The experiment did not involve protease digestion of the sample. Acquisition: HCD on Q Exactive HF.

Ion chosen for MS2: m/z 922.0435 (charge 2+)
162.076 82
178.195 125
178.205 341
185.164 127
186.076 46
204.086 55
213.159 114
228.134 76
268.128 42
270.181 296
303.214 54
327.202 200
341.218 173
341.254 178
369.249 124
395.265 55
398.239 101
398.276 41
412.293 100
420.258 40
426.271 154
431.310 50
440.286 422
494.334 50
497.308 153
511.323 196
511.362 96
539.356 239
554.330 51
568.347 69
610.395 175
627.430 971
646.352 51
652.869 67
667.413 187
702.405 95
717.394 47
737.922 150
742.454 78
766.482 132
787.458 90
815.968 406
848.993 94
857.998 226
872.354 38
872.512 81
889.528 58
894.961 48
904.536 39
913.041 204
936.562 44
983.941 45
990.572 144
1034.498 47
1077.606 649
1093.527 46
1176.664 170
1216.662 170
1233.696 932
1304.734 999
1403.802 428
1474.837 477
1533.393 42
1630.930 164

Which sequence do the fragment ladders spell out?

The uncharged mass of the precursor at m/z 922.0435 (2+) is 1842.072 Da.

y series, C-terminal end first, starting from the mass of water plus a proton (19.018):
y2 303.214: +284.196 = possibly K + R
y3 431.310: +128.096 = K
y5 627.430: +196.120 = possibly P + V
y6 742.454: +115.024 = D
y7 889.528: +147.074 = F
y8 990.572: +101.044 = T
y9 1077.606: +87.034 = S
y10 1176.664: +99.058 = V
y11 1233.696: +57.032 = G
y12 1304.734: +71.038 = A
y13 1403.802: +99.068 = V
y14 1474.837: +71.035 = A
y(n) 1630.930: +156.093 = possibly R, or G + V
What is left from the last y ion to MH+: 212.15 = possibly L/I + V

For the b series, read from the N-terminus and start from a proton (1.007):
b2 213.159: +212.152 = possibly L/I + V
b3 270.181: +57.022 = G
b4 369.249: +99.068 = V
b5 440.286: +71.037 = A
b6 539.356: +99.070 = V
b7 610.395: +71.039 = A
b8 667.413: +57.018 = G
b9 766.482: +99.069 = V
b(n) 1216.662: +450.180 = unidentified residues

Result: {212.152}GVAVAGVSTFD{196.120}K{284.196}, incomplete where a mass is shown.

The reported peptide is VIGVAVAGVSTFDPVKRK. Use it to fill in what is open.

212.152: VI, 212.152 by calculation
196.120: PV, 196.121 by calculation
284.196: RK, 284.196 by calculation
The peptide's calculated mass is 1842.073 Da.

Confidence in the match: confident
Ion assignments: y12 at 1304.73, y5 at 627.43, y11 at 1233.70, y9 at 1077.61, y14 at 1474.84, y13 at 1403.80, b5 at 440.29, y16++ at 815.97, b3 at 270.18, b6 at 539.36, p-H2O++ at 913.04, int(GVAV) at 327.20, b8 at 667.41, a4 at 341.25, b7 at 610.40, int(IGVA) at 341.22, b13 at 1216.66, y10 at 1176.66, y16 at 1630.93, y14++ at 737.92, y8 at 990.57, b9 at 766.48, a2 at 185.16, b4 at 369.25, b2 at 213.16, a5 at 412.29, a6 at 511.36, y13++ at 702.41, b17++ at 848.99, y15++ at 787.46, y17++ at 872.51, y6 at 742.45, int(GVA) at 228.13, y12++ at 652.87, y7 at 889.53, y2 at 303.21, y3 at 431.31